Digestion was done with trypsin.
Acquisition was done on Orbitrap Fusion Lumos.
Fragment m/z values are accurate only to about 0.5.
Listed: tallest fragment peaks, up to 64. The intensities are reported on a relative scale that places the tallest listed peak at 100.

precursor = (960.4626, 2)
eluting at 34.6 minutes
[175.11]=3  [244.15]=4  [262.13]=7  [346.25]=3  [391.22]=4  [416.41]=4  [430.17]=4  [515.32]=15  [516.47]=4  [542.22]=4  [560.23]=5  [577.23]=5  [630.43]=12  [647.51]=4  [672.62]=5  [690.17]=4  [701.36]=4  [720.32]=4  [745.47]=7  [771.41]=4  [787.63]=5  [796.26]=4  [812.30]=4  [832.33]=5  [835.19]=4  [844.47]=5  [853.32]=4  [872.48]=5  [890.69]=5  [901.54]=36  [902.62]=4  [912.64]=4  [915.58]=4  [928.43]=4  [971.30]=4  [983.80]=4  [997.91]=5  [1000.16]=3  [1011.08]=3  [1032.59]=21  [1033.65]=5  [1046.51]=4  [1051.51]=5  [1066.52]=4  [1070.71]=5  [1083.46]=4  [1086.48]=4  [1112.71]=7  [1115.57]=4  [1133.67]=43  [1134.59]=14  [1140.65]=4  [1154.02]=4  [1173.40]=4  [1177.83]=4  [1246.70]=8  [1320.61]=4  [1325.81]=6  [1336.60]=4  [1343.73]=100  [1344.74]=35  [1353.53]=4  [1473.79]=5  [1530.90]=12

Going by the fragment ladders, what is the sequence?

For precursor m/z 960.4626 and charge 2+: neutral mass 1918.911 Da.

y ions in order from the C-terminus, measured from water plus a proton (19.018):
y1 175.11: +156.09 = R
y? 416.41: +241.30 = tentatively K/Q + L/I, order unknown
y? 515.32: +98.91 = V
y? 630.43: +115.11 = D
y? 745.47: +115.04 = D
y? 844.47: +99.00 = V
y? 901.54: +57.07 = G
y? 1032.59: +131.05 = M
y? 1133.67: +101.08 = T
y? 1246.70: +113.03 = L/I
y? 1343.73: +97.03 = P
From: last y ion; to: whole peptide (MH+); difference: 576.19 = an unresolved gap

b series | from N-terminus | start H+ (1.007):
b2 262.13: +261.12 = tentatively C(+57.02) + T, or F + N, or M(+15.99) + N, order unknown
b3 391.22: +129.09 = E
b? 577.23: +186.01 = tentatively W, or A + D, or E + G, or S + V, order unknown

So far the sequence reads [261.12]E[186.01]PLTMGVDDV[241.30]R, with masses in place of the unread parts. Each L may be isoleucine.

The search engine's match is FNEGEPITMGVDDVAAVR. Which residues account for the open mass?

FN accounts for the 261.12 gap (calc. 261.111).
GE accounts for the 186.01 gap (calc. 186.064).
AAV accounts for the 241.30 gap (calc. 241.143).
The whole peptide comes to 1918.909 Da, against 1918.911 measured.

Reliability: 99%
Assignments: [(175.11, "y1"), (244.15, "b2-H2O"), (262.13, "b2"), (391.22, "b3"), (416.41, "y4"), (430.17, "b4-H2O"), (515.32, "y5"), (516.47, "y5 M+1"), (560.23, "b5-NH3"), (577.23, "b5"), (630.43, "y6"), (745.47, "y7"), (844.47, "y8"), (901.54, "y9"), (902.62, "y9 M+1"), (1032.59, "y10"), (1033.65, "y10 M+1"), (1115.57, "y11-H2O"), (1133.67, "y11"), (1134.59, "y11 M+1"), (1246.70, "y12"), (1325.81, "y13-H2O"), (1343.73, "y13"), (1344.74, "y13 M+1")]